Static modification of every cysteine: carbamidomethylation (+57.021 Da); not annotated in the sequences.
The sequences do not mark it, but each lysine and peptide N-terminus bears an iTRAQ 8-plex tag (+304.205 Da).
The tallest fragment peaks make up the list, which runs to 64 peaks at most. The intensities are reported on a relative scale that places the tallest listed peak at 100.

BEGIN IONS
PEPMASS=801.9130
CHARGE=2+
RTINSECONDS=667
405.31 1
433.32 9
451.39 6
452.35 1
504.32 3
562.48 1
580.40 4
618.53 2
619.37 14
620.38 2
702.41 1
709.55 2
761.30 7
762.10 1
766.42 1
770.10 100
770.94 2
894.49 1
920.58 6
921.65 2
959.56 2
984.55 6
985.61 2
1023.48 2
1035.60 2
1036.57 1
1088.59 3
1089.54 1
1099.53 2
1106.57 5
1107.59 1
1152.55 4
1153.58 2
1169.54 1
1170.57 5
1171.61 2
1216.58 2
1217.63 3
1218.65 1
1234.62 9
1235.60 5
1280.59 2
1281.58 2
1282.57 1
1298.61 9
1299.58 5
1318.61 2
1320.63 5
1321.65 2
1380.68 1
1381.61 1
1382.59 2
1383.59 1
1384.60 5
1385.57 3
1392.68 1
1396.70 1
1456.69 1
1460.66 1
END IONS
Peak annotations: 451.39 is y1 | 580.40 is y2 | 984.55 is y5 | 1099.53 is y6 | 1170.57 is y7 | 433.32 is b1 | 504.32 is b2 | 619.37 is b3 | 766.42 is b4 | 894.49 is b5 | 1023.48 is b6 | 452.35 is y1 M+1 | 620.38 is b3 M+1 | 985.61 is y5 M+1 | 1171.61 is y7 M+1
Candidates, best first: {"QADM[+15.9949]QEEK": "very high"}
Modifications: oxidation on M4
Monoisotopic mass: 1601.8180 Da
Mass error: -4.1 ppm
Neutral mass: 1601.811 Da
Stretches of unproven order: none

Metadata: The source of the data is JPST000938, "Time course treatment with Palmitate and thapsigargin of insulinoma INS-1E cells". Material from Rattus rattus was analysed. Recorded for this sample: material: INS-1E insulinoma cells; strain: INS-1E. Proteins were subjected to digestion with trypsin. Instrument and fragmentation method: LTQ Orbitrap Velos, CID. Fragment tolerance: 0.5 m/z.